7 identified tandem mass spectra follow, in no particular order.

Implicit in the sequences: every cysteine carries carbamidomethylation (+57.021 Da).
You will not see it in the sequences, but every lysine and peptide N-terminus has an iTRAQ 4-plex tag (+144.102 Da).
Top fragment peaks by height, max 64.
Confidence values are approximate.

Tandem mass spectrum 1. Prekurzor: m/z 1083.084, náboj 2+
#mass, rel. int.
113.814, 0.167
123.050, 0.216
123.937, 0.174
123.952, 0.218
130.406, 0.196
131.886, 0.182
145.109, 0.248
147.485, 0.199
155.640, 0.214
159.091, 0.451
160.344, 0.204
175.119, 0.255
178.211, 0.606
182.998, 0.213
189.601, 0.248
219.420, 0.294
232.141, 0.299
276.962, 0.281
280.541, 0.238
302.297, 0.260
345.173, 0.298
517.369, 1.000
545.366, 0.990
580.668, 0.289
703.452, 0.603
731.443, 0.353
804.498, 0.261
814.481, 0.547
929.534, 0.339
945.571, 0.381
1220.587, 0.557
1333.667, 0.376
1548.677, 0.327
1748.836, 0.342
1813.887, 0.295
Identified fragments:
y1: 175.119
y2: 232.141
y12: 1220.587
y13: 1333.667
y17: 1748.836
b3: 545.366
b4: 731.443
b6: 945.571
b5-H2O: 814.481
a3: 517.369
a4: 703.452
imm. W: 159.091
cleaved tag: 145.109
Interpretation: KGAWTLAGVTSWGLGCGR
Confidence: good
Modified residues: only the fixed ones
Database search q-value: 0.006

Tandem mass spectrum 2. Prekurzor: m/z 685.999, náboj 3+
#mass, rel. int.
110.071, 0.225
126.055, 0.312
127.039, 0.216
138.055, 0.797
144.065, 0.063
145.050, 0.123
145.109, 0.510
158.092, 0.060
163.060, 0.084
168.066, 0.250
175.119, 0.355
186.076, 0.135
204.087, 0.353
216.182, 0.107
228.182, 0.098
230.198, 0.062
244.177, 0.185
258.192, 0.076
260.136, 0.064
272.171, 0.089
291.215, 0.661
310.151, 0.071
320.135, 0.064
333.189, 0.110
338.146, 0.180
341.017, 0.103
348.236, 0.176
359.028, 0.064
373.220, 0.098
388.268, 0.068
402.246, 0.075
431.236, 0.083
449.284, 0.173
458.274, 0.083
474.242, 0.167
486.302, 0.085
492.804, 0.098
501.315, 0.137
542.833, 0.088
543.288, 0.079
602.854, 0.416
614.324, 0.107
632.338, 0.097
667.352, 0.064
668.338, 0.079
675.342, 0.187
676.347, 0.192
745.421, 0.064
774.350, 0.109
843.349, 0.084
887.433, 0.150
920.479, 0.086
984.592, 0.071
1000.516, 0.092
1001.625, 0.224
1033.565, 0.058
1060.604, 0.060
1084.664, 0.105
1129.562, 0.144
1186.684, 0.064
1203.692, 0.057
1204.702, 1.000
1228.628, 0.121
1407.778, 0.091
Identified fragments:
y1: 175.119
y3: 431.236
y6: 843.349
b1: 260.136
b2: 373.220
b5: 632.338
b6: 745.421
y1-NH3: 158.092
b4-H2O: 543.288
b5-H2O: 614.324
imm. H: 110.071
cleaved tag: 145.109
Interpretation: DLSTALPSGQVCHDQQR
Confidence: good
Modified residues: only the fixed ones
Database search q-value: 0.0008

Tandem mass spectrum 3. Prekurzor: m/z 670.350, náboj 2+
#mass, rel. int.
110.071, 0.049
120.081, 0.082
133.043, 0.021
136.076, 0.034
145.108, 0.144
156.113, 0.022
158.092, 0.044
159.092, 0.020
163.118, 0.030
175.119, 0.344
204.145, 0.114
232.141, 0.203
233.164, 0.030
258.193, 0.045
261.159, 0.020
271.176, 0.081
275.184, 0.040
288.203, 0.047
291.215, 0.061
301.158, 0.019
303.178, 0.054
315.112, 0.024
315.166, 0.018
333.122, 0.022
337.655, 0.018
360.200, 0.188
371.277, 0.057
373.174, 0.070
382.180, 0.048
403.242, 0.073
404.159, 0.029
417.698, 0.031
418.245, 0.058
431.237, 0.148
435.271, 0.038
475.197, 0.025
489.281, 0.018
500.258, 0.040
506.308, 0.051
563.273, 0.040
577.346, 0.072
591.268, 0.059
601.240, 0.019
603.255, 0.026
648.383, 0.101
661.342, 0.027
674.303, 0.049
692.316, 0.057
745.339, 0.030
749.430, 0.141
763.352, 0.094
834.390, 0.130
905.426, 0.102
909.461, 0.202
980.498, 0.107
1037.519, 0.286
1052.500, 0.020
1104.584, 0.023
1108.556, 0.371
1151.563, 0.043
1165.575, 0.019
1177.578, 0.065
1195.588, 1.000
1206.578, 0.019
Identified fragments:
y1: 175.119
y2: 288.203
y3: 435.271
y4: 506.308
y5: 577.346
y6: 648.383
y7: 749.430
y8: 909.461
y9: 980.498
y10: 1037.519
y11: 1108.556
b1: 232.141
b2: 303.178
b3: 360.200
b4: 431.237
b5: 591.268
b6: 692.316
b7: 763.352
b8: 834.390
b9: 905.426
b10: 1052.500
b11: 1165.575
y1-NH3: 158.092
y2-NH3: 271.176
y3-NH3: 418.245
y4-NH3: 489.281
b6-H2O: 674.303
b7-H2O: 745.339
a1: 204.145
a2: 275.184
a4: 403.242
a5: 563.273
p-H2O 2+: 661.342
int FL-CO: 233.164
int FL: 261.159
int ACT-H2O: 315.112
int TAAA: 315.166
int ACT: 333.122
int ACTA: 404.159
imm. F: 120.081
imm. C(cam): 133.043
cleaved tag: 145.108
Interpretation: SAGACTAAAFLR
Confidence: firm
Modified residues: only the fixed ones
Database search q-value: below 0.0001

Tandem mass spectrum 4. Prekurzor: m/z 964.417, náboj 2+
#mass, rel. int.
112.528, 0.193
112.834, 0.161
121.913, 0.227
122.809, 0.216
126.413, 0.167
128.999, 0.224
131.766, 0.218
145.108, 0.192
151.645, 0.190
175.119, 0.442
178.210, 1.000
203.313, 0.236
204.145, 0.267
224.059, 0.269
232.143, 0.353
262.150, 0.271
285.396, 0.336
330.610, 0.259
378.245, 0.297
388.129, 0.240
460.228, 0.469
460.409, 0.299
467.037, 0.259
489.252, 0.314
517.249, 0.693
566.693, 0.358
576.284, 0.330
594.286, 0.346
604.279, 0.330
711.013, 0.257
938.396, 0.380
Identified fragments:
y1: 175.119
y2: 262.150
y6: 594.286
y9: 938.396
b1: 232.143
b5: 460.228
b6: 517.249
b7: 604.279
y6-H2O: 576.284
a1: 204.145
a6: 489.252
cleaved tag: 145.108
Interpretation: SGGGGGSSGAGGGPSCGTSSSR
Confidence: good
Modified residues: only the fixed ones
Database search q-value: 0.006

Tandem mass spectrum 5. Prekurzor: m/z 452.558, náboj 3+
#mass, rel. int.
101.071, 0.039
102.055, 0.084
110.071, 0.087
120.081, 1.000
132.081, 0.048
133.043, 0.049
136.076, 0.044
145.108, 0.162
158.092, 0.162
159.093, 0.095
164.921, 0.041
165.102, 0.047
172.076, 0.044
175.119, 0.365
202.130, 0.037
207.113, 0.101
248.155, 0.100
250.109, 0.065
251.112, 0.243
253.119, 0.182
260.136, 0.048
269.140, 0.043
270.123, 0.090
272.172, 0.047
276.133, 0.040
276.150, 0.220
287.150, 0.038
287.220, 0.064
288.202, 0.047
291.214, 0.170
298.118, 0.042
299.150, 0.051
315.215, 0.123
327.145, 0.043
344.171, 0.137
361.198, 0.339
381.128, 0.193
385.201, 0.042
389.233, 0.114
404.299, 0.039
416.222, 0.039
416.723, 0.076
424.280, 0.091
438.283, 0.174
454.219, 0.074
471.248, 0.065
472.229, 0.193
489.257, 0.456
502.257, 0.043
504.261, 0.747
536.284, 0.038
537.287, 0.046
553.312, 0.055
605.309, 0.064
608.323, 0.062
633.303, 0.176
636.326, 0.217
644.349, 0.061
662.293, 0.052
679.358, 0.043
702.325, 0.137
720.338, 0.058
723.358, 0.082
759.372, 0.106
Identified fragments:
y1: 175.119
y2: 361.198
y3: 489.257
y4: 636.326
y5: 723.358
b1: 276.150
b2: 389.233
b3: 504.261
b4: 633.303
b5: 720.338
y1-NH3: 158.092
y2-NH3: 344.171
y3-H2O: 471.248
y3-NH3: 472.229
b5-H2O: 702.325
a1: 248.155
a4: 605.309
int FQ: 276.133
imm. Q: 101.071
imm. E: 102.055
imm. F: 120.081
imm. W: 159.093
cleaved tag: 145.108
Interpretation: MLDESFQWR
Confidence: firm
Modified residues: only the fixed ones
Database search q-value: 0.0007

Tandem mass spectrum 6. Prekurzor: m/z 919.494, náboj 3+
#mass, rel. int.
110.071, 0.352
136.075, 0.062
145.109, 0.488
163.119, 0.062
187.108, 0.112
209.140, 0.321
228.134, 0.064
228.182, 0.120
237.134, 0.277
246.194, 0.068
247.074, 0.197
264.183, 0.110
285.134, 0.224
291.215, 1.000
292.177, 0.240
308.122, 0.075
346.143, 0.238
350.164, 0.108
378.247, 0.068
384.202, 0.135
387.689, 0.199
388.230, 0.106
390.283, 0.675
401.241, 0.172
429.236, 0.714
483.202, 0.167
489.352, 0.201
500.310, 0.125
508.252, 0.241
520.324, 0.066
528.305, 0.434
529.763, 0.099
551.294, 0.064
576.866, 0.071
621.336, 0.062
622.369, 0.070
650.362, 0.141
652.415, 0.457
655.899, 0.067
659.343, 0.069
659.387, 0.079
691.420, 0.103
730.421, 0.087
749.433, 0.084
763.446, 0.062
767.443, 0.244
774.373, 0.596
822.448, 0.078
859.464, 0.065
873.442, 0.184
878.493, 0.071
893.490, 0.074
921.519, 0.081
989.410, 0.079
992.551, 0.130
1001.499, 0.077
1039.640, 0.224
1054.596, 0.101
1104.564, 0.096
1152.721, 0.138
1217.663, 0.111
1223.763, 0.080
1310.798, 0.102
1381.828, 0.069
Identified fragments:
y1: 291.215
y2: 390.283
y3: 489.352
y4: 652.415
y5: 767.443
y6: 1039.640
y6 2+: 520.324
y7: 1152.721
y7 2+: 576.866
y8: 1223.763
y9: 1310.798
y9 2+: 655.899
y10: 1381.828
y10 2+: 691.420
y14 2+: 878.493
b1: 292.177
b2: 429.236
b3: 528.305
b4: 659.343
b5: 774.373
b5 2+: 387.689
b6: 873.442
b7: 1001.499
b8 2+: 529.763
y5-H2O: 749.433
a1: 264.183
a2: 401.241
a3: 500.310
int HV-CO: 209.140
int VQ: 228.134
int HV: 237.134
int MD: 247.074
int VMD: 346.143
int KD: 388.230
int HVMD: 483.202
int KDY: 551.294
int KDYV: 650.362
imm. H: 110.071
imm. Y: 136.075
cleaved tag: 145.109
Interpretation: FHVMDVQGSTEASAIKDYVVK
Confidence: firm
Modified residues: only the fixed ones
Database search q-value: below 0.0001

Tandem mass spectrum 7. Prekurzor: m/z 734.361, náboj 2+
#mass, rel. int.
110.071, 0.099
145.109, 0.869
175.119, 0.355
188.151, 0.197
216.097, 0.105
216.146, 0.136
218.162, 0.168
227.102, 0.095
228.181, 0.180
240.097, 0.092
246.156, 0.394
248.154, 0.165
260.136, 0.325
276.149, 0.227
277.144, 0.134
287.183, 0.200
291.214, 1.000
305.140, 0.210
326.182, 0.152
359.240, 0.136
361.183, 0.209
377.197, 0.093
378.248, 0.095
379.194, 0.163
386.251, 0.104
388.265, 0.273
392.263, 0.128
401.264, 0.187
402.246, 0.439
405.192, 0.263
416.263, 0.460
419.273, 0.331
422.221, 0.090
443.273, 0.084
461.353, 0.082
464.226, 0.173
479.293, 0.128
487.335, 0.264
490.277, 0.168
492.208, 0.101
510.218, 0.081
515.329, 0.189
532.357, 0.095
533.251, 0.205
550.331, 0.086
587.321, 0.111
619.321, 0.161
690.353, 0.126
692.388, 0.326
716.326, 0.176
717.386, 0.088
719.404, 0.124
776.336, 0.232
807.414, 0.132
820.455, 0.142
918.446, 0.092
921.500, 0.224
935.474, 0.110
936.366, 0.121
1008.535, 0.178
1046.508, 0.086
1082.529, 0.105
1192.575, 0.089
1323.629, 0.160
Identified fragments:
y1: 291.214
y2: 419.273
y3: 532.357
y4: 692.388
y5: 807.414
y6: 935.474
y8: 1192.575
b1: 276.149
b2: 405.192
b3: 533.251
b5: 776.336
b6: 936.366
y2-H2O: 401.264
y2-NH3: 402.246
y3-NH3: 515.329
y6-NH3: 918.446
y7-NH3: 1046.508
a1: 248.154
a2: 377.197
cleaved tag: 145.109
Interpretation: MEQQDCIQK
Confidence: firm
Modified residues: only the fixed ones
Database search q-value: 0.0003

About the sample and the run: The sample originates from Mus musculus. Recorded for this sample: material: sperm; itraq mix: Cmtm4 knockout and wild type. The proteins had been digested by trypsin. Recorded on Q Exactive.